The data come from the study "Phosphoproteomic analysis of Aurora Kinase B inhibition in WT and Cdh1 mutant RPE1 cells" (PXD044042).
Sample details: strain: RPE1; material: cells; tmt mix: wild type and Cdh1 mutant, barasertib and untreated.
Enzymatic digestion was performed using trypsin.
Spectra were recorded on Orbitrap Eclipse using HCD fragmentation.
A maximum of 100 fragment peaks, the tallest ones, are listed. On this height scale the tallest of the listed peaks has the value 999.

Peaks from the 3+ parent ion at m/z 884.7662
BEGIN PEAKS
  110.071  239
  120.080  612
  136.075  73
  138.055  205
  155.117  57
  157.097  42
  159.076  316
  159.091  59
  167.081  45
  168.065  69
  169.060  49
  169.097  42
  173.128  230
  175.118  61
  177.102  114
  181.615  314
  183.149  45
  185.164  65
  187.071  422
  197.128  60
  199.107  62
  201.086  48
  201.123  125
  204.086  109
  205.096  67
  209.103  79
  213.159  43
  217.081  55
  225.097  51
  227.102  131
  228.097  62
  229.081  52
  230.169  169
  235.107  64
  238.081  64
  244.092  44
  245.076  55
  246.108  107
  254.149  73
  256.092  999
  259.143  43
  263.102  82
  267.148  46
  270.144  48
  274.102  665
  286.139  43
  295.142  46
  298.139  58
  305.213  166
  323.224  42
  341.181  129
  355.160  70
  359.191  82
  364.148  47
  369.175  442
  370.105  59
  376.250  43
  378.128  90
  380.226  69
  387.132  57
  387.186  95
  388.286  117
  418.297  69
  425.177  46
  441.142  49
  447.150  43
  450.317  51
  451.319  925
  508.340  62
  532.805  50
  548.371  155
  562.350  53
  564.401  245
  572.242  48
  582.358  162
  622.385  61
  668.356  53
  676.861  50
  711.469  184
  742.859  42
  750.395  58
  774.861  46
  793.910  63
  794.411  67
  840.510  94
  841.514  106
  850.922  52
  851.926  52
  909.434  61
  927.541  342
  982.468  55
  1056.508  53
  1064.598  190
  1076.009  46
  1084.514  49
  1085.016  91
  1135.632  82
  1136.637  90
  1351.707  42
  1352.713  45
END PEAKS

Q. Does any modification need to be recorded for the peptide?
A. Yes, the peptide has a TMTpro tag on K21.

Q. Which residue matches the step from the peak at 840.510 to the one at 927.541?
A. The spacing of 87.031 matches serine (S), whose residue mass is 87.032.

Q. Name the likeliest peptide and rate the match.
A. DASIVGFFDDSFSEAHSEFLK[+304.2071] (0.99)

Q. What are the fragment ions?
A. 451.319 y1, 564.401 y2, 711.469 y3, 840.510 y4, 927.541 y5, 1064.598 y6, 532.805 y6^2+, 1135.632 y7, 1351.707 y9, 850.922 y12^2+, 187.071 b2, 274.102 b3, 387.186 b4, 169.060 b2-H2O, 256.092 b3-H2O, 369.175 b4-H2O, 159.076 a2, 246.108 a3, 359.191 a4, 157.097 VG internal, 173.128 SI-CO internal, 177.102 GF-CO internal, 185.164 IV-CO internal, 201.086 EA internal, 201.123 SI internal, 205.096 GF internal, 209.103 AH internal, 213.159 IV internal, 217.081 SE internal, 225.097 HS internal, 235.107 SF internal, 263.102 FD internal, 267.148 FF-CO internal, 295.142 FF internal, 364.148 FSE internal, 378.128 FDD internal, 425.177 SEAH internal, 110.071 Imm-H, 120.080 Imm-F, 305.213 intact tag, 1136.637 y7 M+1, 1352.713 y9 M+1